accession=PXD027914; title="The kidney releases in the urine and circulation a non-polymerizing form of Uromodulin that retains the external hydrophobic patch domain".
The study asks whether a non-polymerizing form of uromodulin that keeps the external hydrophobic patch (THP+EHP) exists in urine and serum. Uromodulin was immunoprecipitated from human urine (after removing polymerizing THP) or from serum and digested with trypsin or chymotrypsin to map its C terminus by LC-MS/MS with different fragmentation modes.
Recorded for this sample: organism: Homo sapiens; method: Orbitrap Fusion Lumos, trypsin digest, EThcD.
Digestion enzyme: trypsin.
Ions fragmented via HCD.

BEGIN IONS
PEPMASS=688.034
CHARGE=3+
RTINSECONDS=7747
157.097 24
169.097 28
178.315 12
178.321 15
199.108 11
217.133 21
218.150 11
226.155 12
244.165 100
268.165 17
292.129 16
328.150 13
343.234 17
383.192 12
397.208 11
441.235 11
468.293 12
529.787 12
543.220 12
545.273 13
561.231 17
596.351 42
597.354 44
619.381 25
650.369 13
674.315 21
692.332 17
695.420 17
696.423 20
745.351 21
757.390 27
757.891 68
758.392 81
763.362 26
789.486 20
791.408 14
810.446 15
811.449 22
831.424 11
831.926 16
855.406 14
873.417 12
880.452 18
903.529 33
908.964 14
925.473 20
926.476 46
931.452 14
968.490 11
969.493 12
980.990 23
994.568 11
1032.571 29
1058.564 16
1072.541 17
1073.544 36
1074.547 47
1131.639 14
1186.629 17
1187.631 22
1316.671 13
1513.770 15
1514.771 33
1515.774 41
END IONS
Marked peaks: 244.165 (y2); 343.234 (y3); 619.381 (y5); 789.486 (y7); 903.529 (y8); 1032.571 (y9); 1131.639 (y10); 650.369 (y12++); 763.362 (b7); 931.452 (b9); 226.155 (y2-H2O); 561.231 (b5-H2O); 674.315 (b6-H2O); 745.351 (b7-H2O); 268.165 (internal PAV); 397.208 (internal PAVE)
Possible sequences:
  EAYQSIAPAVENGLYLVPK: 99%
PTMs: none
Molecular formula: C95H148N22O29
Calculated monoisotopic mass: 2061.0783 Da
Cleavages seen: 8 of 18
Measured neutral mass: 2061.080 Da